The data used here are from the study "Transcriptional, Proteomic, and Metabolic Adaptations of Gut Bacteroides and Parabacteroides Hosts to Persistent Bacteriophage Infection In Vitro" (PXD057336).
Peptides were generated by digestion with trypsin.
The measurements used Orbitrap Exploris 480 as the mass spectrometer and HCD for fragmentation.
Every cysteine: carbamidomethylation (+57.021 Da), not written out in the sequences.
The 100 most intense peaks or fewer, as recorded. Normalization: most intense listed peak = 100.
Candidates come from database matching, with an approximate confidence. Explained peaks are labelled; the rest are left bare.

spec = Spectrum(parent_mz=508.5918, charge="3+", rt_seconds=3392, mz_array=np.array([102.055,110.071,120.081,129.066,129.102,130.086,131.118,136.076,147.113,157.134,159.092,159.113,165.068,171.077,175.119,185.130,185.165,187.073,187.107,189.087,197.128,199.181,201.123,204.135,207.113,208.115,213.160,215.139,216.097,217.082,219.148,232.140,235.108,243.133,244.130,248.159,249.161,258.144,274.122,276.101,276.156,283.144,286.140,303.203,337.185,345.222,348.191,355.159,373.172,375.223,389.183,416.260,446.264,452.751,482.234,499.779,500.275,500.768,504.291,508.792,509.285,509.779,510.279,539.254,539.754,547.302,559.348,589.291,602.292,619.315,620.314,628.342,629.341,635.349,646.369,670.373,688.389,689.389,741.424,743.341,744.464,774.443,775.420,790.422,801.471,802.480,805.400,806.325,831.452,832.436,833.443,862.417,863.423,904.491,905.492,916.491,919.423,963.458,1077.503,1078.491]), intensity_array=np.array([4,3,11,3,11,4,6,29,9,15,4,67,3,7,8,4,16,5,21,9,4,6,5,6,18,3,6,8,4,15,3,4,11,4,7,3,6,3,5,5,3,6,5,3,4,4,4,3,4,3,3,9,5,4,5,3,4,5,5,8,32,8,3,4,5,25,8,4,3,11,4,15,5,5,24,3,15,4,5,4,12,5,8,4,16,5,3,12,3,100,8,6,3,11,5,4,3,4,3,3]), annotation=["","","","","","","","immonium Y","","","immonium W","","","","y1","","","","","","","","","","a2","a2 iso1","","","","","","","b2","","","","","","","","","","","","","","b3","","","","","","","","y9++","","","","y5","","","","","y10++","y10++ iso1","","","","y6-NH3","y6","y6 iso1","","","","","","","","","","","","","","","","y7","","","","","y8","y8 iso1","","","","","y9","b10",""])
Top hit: AYLVNTGWN[Deamidated]GSGKR (near certain, 98%)
Explained intensity: 15%
Bond coverage: 10 of 13
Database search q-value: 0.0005
Residues the ladder does not order: A1-Y2, S11-K13